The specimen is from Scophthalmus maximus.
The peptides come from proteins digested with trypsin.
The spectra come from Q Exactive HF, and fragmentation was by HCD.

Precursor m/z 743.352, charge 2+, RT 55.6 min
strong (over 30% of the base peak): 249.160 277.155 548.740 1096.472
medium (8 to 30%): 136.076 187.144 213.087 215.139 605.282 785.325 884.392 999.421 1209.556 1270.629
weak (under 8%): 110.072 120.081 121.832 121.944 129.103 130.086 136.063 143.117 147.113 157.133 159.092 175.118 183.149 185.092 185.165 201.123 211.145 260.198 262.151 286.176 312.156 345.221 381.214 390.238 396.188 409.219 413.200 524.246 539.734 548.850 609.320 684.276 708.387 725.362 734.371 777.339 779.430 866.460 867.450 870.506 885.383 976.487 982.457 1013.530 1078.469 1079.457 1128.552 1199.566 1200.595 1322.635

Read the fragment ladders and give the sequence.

The precursor sits at m/z 743.352 with charge 2+, so the neutral mass is 1484.689 Da.

Reading from the C-terminal end, the y series starts at water plus a proton (19.018):
y1 175.118: +156.100 = R
y2 262.151: +87.033 = S
y3 409.219: +147.068 = F
y4 524.246: +115.027 = D
y5 684.276: +160.030 = C(+57.02)
y6 785.325: +101.049 = T
y7 884.392: +99.067 = V
y8 999.421: +115.029 = D
y9 1096.472: +97.051 = P
y10 1209.556: +113.084 = L/I
y11 1322.635: +113.079 = L/I
Step from the final y ion to the whole peptide (MH+): 163.06 = Y

b-ion ladder, read starting at the N-terminus, from a single proton (1.007):
b2 277.155: +276.148 = a mass that would fit L/I + Y
b3 390.238: +113.083 = L/I

Calculated mass 1484.697 Da; matched peptide YLLPDVTC[+57.0215]DFSR. The mass differences alone cannot distinguish L from I.

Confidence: 99%
Peaks accounted for: 120.081 (Imm-F) | 136.076 (Imm-Y) | 175.118 (y1+) | 183.149 (internal LP-CO) | 185.092 (internal PD-CO) | 201.123 (internal VT) | 211.145 (internal LP) | 213.087 (internal PD) | 249.160 (a2+) | 262.151 (y2+) | 277.155 (b2+) | 312.156 (internal PDV) | 390.238 (b3+) | 409.219 (y3+) | 413.200 (internal PDVT) | 524.246 (y4+) | 539.734 (y9-H2O++) | 548.740 (y9++) | 605.282 (y10++) | 684.276 (y5+) | 785.325 (y6+) | 884.392 (y7+) | 999.421 (y8+) | 1078.469 (y9-H2O+) | 1096.472 (y9+) | 1209.556 (y10+) | 1322.635 (y11+)
Likely co-fragmented peptide: TIAADFSAVDIYAK/2 at m/z 742.89, with 147.113 (y1+) | 215.139 (b2+) | 286.176 (b3+) | 381.214 (y3+) | 609.320 (y5+) | 708.387 (y6+) | 779.430 (y7+) | 866.460 (y8+) | 1013.530 (y9+) | 1128.552 (y10+) | 1270.629 (y12+)